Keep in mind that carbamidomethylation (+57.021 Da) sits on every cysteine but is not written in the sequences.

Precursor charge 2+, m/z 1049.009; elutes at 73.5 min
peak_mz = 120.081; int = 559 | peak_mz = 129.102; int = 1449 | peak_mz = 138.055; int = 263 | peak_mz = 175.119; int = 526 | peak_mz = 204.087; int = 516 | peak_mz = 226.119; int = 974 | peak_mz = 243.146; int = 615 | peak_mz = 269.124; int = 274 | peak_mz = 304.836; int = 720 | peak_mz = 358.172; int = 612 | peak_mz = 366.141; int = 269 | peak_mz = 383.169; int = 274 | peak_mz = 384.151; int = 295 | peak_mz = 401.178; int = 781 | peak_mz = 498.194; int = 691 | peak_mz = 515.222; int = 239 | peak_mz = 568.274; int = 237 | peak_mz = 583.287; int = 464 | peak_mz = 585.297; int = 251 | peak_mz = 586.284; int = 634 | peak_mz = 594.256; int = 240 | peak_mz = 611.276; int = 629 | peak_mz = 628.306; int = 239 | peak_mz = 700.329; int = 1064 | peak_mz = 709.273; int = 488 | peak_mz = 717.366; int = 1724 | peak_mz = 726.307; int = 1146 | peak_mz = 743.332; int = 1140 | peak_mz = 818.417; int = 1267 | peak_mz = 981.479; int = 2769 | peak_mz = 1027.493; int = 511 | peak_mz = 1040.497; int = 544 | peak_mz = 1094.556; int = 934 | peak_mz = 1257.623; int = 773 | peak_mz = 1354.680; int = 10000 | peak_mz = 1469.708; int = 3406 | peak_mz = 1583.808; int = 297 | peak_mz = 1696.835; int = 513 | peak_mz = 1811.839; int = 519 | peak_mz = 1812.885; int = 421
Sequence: (carb)-NKDNIDPYIYTPFGSGPR (near certain, 99%)
Explained intensity: 75% | Backbone bonds with an ion: 10 of 17 | Residues the ladder does not order: N1-D3, P12-P17
Fragment ions: 175.12 -> y1 | 717.37 -> y7 | 818.42 -> y8 | 981.48 -> y9 | 1094.56 -> y10 | 1257.62 -> y11 | 1354.68 -> y12 | 1469.71 -> y13 | 1696.84 -> y15 | 401.18 -> b3 | 515.22 -> b4 | 628.31 -> b5 | 743.33 -> b6 | 269.12 -> b2-NH3 | 383.17 -> b3-H2O | 384.15 -> b3-NH3 | 498.19 -> b4-NH3 | 611.28 -> b5-NH3 | 726.31 -> b6-NH3 | 1040.50 -> p-NH3²⁺ | 358.17 -> internal KDN | 120.08 -> imm F

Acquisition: Source species: Homo sapiens. Conditions of this sample: material: liver tissue; method: LC-MS/MS, Q Exactive HF. Proteins were digested with trypsin. Peptide fragmentation: HCD.